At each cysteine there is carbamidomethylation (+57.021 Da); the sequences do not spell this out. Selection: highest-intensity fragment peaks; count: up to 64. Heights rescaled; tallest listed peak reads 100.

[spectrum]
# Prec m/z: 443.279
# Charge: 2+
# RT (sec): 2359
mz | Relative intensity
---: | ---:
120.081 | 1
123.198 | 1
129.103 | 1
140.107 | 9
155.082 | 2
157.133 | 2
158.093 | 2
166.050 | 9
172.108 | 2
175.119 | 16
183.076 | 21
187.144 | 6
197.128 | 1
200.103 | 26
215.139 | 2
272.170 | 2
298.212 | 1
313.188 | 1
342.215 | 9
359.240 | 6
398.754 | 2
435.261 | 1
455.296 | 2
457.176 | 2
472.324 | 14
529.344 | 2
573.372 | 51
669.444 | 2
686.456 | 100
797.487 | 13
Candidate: AQLTLK(prop)R
Chance of being right: 90%
PTMs: propionylation on K6; Matched intensity: 89%; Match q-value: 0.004; Protein match: Large ribosomal subunit protein eL42A (RPL42A, P0CX27); Protein positions: 81-87; Observed mass: 884.543 Da; Stretches of unproven order: A1-Q2
Peak labels: 175.119 = y1 | 359.240 = y2 | 472.324 = y3 | 573.372 = y4 | 686.456 = y5 | 200.103 = b2 | 313.188 = b3 | 158.093 = y1-NH3 | 342.215 = y2-NH3 | 455.296 = y3-NH3 | 797.487 = y6-NH3 | 398.754 = y6-H2O++ | 183.076 = b2-NH3 | 172.108 = a2 | 187.144 = internal LT-CO | 197.128 = internal LT-H2O | 215.139 = internal LT | 298.212 = internal LK(prop)

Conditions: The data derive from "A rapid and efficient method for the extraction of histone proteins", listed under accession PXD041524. Sample source (organism): Saccharomyces cerevisiae. For digestion, trypsin was used. Which instrument? Q Exactive HF.